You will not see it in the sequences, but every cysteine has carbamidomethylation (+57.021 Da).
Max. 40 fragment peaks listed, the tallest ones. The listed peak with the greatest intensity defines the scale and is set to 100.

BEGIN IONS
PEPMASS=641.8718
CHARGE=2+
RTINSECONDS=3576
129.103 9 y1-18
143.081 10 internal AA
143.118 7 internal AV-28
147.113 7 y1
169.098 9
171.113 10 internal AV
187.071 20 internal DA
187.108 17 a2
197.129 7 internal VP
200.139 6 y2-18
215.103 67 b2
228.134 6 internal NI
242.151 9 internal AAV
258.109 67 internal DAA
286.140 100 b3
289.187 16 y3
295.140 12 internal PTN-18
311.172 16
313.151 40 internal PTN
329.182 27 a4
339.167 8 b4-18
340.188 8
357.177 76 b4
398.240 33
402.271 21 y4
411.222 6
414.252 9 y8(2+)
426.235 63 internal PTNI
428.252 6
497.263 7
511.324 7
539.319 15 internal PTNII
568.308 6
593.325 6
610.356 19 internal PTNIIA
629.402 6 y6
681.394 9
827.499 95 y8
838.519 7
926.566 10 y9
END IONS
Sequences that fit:
#1 VDAAVPTNIIAAK - very high, 99%
Mods: none
Calculated monoisotopic mass: 1281.7293 Da
Cleavages seen: 8 of 12

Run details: Sample species: Homo sapiens. HEPES/NP-40 lysis, reduction, alkylation, in-solution trypsin digestion, C18 desalting, SCX fractionation, Fe-IMAC phosphopeptide enrichment; EASY-nLC C18 nano-LC on a Q Exactive, positive-mode DDA top-10 HCD, 110 min gradient. Sample conditions: material: primary macrophages; treatment: uninfected; time: 6 h; extract: phosphopeptide enrichment (iron affinity); method: Q Exactive positive DDA top10 HCD, 110 min gradient. Fragment ions were generated by HCD.